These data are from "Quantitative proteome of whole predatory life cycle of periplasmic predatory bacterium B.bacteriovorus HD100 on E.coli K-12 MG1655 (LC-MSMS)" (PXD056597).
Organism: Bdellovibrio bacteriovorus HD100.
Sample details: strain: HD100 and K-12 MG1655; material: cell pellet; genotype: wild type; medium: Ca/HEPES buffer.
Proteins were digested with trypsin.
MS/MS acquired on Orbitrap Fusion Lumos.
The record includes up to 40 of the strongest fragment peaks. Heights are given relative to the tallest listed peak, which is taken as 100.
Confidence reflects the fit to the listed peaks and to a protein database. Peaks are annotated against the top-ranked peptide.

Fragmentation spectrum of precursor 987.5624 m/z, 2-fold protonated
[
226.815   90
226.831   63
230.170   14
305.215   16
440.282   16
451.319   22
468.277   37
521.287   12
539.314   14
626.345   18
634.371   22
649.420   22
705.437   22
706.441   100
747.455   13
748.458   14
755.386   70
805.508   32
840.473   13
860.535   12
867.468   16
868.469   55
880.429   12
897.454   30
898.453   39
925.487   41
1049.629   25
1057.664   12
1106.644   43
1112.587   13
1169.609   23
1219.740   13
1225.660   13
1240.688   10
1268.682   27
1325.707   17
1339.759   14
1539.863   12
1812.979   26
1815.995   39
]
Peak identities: 451.319: y1 +K[+304.2071] | 649.420: y3 +PT | 706.441: y4 +G | 805.508: y5 +V | 1049.629: y7 +PF | 1106.644: y8 +G | 1219.740: y9 +I | 468.277: b1 +[+304.2071]-Y | 539.314: b2 +A | 626.345: b3 +S | 755.386: b4 +E | 868.469: b5 +I | 925.487: b6 +G | 1169.609: b8 +PF | 1268.682: b9 +V | 1325.707: b10 +G | 440.282: a1 | 840.473: a5 | 1240.688: a9 | 305.215: tag ion
Interpretation: [+304.2071]-YASEIGPFVGPTK[+304.2071] (0.99)
Modifications: a TMTpro tag on the N-terminus and a TMTpro tag on K13; Monoisotopic mass: 1973.1119 Da; Precursor error: -0.8 ppm; Matched intensity: 56%; Bond coverage: 10 of 12; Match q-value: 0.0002; Protein: Glutamate dehydrogenase (Bd0717, Q6MPX2); Location: 134-146; Taxon: Bdellovibrio bacteriovorus; Order taken from the database: P7-F8, P11-T12
Probably co-isolated: [+304.2071]-ESILLTIPPGSQAGQR [z=2] - 521.287: b2 | 634.371: b3 | 747.455: b4 | 860.535: b5 | 897.454: y9